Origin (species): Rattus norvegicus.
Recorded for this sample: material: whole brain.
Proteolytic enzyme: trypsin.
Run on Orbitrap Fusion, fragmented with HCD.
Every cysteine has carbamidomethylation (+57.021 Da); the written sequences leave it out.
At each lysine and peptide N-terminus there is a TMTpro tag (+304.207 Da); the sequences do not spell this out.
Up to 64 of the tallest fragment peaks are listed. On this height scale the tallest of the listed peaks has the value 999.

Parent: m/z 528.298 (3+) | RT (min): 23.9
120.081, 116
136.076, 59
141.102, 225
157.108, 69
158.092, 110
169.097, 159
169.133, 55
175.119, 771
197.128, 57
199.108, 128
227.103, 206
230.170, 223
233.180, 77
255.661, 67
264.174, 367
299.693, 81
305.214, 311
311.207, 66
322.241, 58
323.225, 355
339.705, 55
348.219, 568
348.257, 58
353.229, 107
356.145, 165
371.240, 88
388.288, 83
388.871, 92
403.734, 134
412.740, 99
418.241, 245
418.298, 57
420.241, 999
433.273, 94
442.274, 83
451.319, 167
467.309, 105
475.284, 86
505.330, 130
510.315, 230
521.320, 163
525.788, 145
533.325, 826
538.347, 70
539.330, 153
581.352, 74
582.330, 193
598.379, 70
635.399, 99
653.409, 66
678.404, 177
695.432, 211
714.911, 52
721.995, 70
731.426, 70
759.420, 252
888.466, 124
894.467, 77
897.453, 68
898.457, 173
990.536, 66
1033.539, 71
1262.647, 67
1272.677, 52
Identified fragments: {"175.119": "y1", "264.174": "y4^2", "598.379": "y5", "299.693": "y5^2", "695.432": "y6", "348.219": "y6^2", "412.740": "y7^2", "525.788": "y9^2", "582.330": "y10^2", "420.241": "b1", "533.325": "b2", "759.420": "b4", "888.466": "b5", "157.108": "y1-18", "158.092": "y1-17", "510.315": "y4-17", "255.661": "y4-17^2", "581.352": "y5-17", "678.404": "y6-17", "339.705": "y6-17^2", "403.734": "y7-18^2", "1033.539": "y9-17", "505.330": "a2", "731.426": "a4", "141.102": "internal-PA-28", "169.097": "internal-PA", "169.133": "internal-PV-28", "197.128": "internal-PV", "199.108": "internal-PE-28", "227.103": "internal-PE", "353.229": "internal-PVR", "356.145": "internal-PEE", "521.320": "internal-PAPVR", "305.214": "intact tag"}
Assignment: DLPEEPAPVRR
Assignment confidence: 99%
PTMs: only the fixed ones
Theoretical neutral mass: 1581.8799 Da
Protein match: Leucine-rich PPR motif-containing protein, mitochondrial (Lrpprc, Q5SGE0)
Protein's organism: Rattus norvegicus
Observed mass: 1581.872 Da
Stretches of unproven order: P3-E4, P8-R10